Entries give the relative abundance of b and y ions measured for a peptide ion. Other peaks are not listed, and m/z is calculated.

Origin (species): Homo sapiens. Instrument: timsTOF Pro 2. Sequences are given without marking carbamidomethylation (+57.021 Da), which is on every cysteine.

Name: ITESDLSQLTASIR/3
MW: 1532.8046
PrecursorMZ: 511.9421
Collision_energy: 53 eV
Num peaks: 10
215.139 60 b2
375.235 31 y3
431.214 16 b4
446.272 92 y4
546.241 44 b5
547.320 100 y5
660.404 26 y6
788.462 40 y7
875.495 36 y8
1103.605 20 y10

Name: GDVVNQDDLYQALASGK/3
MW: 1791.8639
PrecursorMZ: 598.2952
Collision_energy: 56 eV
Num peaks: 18
204.134 13 y2
272.124 17 b3
291.166 61 y3
362.203 100 y4
371.193 10 b4
475.287 23 y5
485.235 7 b5
533.282 7 y10++
546.325 47 y6
613.294 6 b6
674.383 22 y7
837.446 20 y8
843.348 6 b8
950.531 7 y9
956.432 10 b9
1065.557 10 y10
1180.584 11 y11
1318.591 3 b12

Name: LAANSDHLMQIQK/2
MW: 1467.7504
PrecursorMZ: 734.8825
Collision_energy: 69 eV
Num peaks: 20
185.128 63 b2
256.166 19 b3
275.171 49 y2
370.208 89 b4
388.255 54 y3
516.314 30 y4
572.267 43 b6
647.354 84 y5
709.326 100 b7
760.439 68 y6
822.410 56 b8
897.497 39 y7
953.451 56 b9
1081.510 40 b10
1099.556 56 y9
1194.594 41 b11
1213.599 50 y10
1284.636 50 y11
1322.652 28 b12
1355.674 17 y12

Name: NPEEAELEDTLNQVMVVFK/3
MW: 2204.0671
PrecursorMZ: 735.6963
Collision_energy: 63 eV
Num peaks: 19
212.103 72 b2
294.181 28 y2
341.146 48 b3
393.250 26 y3
470.188 67 b4
492.318 62 y4
541.225 92 b5
623.359 42 y5
670.268 49 b6
722.427 49 y6
783.352 94 b7
850.486 27 y7
912.395 33 b8
964.528 56 y8
1027.422 100 b9
1077.613 29 y9
1128.469 28 b10
1178.660 37 y10
1241.553 54 b11

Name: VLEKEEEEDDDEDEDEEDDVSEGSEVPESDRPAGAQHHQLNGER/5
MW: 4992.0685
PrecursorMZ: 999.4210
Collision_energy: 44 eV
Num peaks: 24
175.119 39 y1
213.160 56 b2
342.202 35 b3
361.183 100 y3
470.297 12 b4
551.251 12 b9++
559.776 34 y9++
599.340 75 b5
728.383 43 b6
853.427 18 y7
857.425 36 b7
910.347 27 b15++
986.468 15 b8
1101.495 17 b9
1118.545 13 y9
1216.522 23 b10
1246.604 36 y11
1331.548 6 b11
1414.693 19 y13
1460.591 12 b12
1575.618 14 b13
1704.661 12 b14
1819.688 14 b15
1948.730 19 b16

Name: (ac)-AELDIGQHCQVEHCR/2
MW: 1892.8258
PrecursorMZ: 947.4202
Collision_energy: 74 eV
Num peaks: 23
175.119 20 y1
243.098 28 b2
335.150 51 y2
356.182 41 b3
471.209 27 b4
472.209 100 y3
584.293 6 b5
601.251 42 y4
641.314 31 b6
700.320 32 y5
828.378 33 y6
906.432 14 b8
988.409 29 y7
1066.462 21 b9
1125.468 49 y8
1194.521 34 b10
1253.526 17 y9
1293.589 21 b11
1310.548 29 y10
1422.632 13 b12
1423.632 43 y11
1538.659 21 y12
1559.691 5 b13